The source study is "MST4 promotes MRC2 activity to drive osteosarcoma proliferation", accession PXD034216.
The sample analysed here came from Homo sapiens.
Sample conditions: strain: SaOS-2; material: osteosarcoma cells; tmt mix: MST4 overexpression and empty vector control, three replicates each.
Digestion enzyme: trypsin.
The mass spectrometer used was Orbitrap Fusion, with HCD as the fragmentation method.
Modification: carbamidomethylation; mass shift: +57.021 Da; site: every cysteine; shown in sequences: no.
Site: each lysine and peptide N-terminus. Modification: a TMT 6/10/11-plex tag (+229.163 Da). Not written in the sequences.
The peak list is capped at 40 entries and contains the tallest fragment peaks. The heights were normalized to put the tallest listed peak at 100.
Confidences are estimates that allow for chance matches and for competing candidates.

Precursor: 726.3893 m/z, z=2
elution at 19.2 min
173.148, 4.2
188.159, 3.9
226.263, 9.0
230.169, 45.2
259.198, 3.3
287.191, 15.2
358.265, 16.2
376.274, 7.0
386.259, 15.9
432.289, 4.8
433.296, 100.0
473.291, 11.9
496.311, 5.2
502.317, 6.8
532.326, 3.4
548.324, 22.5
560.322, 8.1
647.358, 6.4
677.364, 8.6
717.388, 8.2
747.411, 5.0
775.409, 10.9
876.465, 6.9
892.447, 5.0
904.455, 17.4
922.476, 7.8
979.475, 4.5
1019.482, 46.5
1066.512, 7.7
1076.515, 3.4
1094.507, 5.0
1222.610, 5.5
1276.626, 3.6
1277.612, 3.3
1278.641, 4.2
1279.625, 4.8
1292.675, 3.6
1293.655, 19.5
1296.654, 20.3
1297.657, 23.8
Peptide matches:
1. GVSSSQEN[+0.9840]GK, 0.99
Precursor mass error: -2.0 ppm
Share of listed intensity explained: 73%
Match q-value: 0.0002
Protein match: Cell adhesion molecule 4 (CADM4, Q8NFZ8)
Protein positions: 167-176
Taxon: Homo sapiens
Precursor neutral mass: 1450.764 Da
Interpreted peaks: tag ion 230.17 | a1 259.20 | b1 287.19 | a2 358.27 | y1 376.27 | b2 386.26 | y2 433.30 | b3 473.29 | a4 532.33 | y3 548.32 | b4 560.32 | b5 647.36 | y4 677.36 | precursor-H2O++ 717.39 | b6 775.41 | a7 876.47 | y6 892.45 | b7 904.46 | y7 979.48 | b8 1019.48 | y8 1066.51 | b9 1076.52